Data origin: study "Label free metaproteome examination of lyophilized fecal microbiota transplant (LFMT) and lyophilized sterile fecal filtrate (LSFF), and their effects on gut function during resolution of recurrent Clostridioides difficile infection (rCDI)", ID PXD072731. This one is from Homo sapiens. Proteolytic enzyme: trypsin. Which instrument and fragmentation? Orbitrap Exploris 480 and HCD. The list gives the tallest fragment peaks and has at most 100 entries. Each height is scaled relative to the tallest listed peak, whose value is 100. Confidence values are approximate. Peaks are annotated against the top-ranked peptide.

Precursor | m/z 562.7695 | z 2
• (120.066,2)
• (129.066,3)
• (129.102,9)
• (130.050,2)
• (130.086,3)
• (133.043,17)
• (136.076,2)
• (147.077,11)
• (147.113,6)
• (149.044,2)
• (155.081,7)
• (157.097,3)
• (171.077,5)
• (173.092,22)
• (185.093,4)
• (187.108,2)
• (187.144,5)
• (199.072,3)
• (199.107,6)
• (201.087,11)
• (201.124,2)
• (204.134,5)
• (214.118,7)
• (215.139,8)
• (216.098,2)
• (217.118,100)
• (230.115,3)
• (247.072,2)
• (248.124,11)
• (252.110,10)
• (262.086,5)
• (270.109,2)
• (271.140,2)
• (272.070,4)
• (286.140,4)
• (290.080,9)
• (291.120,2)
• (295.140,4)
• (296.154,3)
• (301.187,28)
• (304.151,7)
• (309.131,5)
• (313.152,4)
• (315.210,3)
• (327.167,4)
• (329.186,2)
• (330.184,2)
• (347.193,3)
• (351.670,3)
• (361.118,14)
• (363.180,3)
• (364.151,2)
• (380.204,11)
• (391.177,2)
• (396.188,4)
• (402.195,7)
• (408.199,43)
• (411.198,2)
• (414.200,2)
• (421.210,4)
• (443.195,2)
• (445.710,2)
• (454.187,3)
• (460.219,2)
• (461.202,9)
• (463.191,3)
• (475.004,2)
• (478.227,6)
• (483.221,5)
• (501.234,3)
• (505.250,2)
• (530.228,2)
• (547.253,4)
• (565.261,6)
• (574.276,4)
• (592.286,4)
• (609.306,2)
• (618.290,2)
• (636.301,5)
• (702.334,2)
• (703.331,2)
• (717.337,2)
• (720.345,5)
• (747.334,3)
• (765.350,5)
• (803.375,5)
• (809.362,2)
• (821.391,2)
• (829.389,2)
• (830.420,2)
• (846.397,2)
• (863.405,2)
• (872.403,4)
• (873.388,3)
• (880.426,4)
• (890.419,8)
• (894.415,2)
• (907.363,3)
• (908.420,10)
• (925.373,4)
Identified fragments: y1 = 120.066, y2 = 217.118, y3 = 304.151, y7 = 717.337, b2 = 252.110, b3 = 309.131, b4 = 408.199, b5 = 505.250, b6 = 592.286, b7 = 720.345, b8 = 821.391, b8^2+ = 411.198, b9 = 908.420, y2-H2O = 199.107, y3-H2O = 286.140, b3-H2O = 291.120, b4-NH3 = 391.177, b6-H2O = 574.276, b7-H2O = 702.334, b7-H2O^2+ = 351.670, b8-H2O = 803.375, b8-H2O^2+ = 402.195, b9-H2O = 890.419, b9-H2O^2+ = 445.710, a4 = 380.204, a9 = 880.426, int. NGV = 271.140, int. PSQ-H2O = 295.140, int. PSQ = 313.152, int. PSQT = 414.200, int. PSQTS = 501.234
Sequences that fit:
1. HNGVPSQTSPT, near certain
PTMs: none
Formula: C46H73N15O18
Calculated monoisotopic mass: 1123.5258 Da
Backbone bonds with an ion: 9 of 10
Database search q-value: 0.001
Protein match: Maltase-glucoamylase (MGAM, O43451)